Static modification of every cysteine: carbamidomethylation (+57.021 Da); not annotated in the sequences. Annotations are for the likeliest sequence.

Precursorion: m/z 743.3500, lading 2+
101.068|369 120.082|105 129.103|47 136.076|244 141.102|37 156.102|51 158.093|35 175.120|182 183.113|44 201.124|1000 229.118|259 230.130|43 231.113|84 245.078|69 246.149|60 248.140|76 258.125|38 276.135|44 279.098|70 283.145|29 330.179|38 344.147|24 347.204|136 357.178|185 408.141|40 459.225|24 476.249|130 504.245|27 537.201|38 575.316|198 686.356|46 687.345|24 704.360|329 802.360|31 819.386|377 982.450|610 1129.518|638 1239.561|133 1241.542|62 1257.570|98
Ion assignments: 120.082: imm. F; 136.076: imm. Y; 158.093: y1-NH3; 175.120: y1; 201.124: a2; 229.118: b2; 245.078: internal-DE; 248.140: internal-QF-CO; 276.135: internal-QF; 279.098: internal-YD; 330.179: y3-NH3; 344.147: internal-DEV; 347.204: y3; 357.178: b3; 408.141: internal-YDE; 459.225: y4-NH3; 476.249: y4; 504.245: b4; 575.316: y5; 686.356: y6-H2O; 704.360: y6; 802.360: y7-NH3; 819.386: y7; 982.450: y8; 1129.518: y9; 1239.561: y10-H2O; 1257.570: y10
Top hit: DIQFYDEVETAR [99%]
Modifications: none
Elemental formula: C65H96N16O24
Precursor mass error: +4.8 ppm
Backbone bonds with an ion: 9 of 11
Source protein: NAD nucleotidase (nadN, A0AAE6ISJ6)
Order taken from the database: D1-I2, T10-A11

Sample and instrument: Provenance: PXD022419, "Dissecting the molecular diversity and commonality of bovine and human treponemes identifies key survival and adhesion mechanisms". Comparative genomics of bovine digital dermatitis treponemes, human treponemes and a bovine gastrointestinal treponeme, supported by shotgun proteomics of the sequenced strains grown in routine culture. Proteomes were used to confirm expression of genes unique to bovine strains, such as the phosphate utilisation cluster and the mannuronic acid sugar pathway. Sample conditions: material: cell pellet. Proteolysis: trypsin. Instrument | Q Exactive.